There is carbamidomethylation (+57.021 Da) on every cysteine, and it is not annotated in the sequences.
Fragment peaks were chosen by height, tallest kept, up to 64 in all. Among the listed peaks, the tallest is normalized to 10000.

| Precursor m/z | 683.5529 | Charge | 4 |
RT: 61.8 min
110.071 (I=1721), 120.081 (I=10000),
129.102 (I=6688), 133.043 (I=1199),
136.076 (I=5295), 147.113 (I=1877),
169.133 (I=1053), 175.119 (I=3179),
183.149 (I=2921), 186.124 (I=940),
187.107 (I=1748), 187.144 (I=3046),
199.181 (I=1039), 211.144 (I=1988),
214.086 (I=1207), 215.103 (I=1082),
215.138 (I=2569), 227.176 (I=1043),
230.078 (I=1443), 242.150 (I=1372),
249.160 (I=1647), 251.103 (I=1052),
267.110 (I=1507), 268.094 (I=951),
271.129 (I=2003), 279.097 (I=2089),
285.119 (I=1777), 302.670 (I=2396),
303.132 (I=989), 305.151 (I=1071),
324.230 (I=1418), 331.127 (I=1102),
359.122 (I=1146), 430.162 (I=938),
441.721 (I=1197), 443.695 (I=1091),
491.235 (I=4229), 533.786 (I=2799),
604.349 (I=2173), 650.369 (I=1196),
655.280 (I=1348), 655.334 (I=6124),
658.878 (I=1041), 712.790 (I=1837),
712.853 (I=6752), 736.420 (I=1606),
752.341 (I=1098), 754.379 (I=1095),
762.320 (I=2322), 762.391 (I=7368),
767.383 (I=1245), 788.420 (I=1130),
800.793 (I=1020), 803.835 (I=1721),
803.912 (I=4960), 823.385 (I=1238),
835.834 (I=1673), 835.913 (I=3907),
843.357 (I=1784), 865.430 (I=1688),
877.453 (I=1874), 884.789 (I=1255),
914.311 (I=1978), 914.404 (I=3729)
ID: TLEHSDCAFM(ox)VDNEAIYDICRR
Probability correct: 0.60
Runners-up: something unlisted, 0.40
Neutral mass: 2730.182 Da
Fragment assignments: 175.12 = y1; 302.67 = y4++; 441.72 = y6++; 533.79 = y8++; 215.14 = b2; 187.14 = a2; 359.12 = internal DNE; 110.07 = H immonium; 120.08 = F immonium; 133.04 = C(cam) immonium; 136.08 = Y immonium

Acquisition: Source organism: Homo sapiens. Sample conditions: clinical group: histologically normal; time: adult; material: frontal cortex; extract: basic reversed-phase peptide fractionation; method: basic reversed-phase fractionation, LTQ Orbitrap Elite; fraction: 20. The technique used to fragment the peptides was HCD.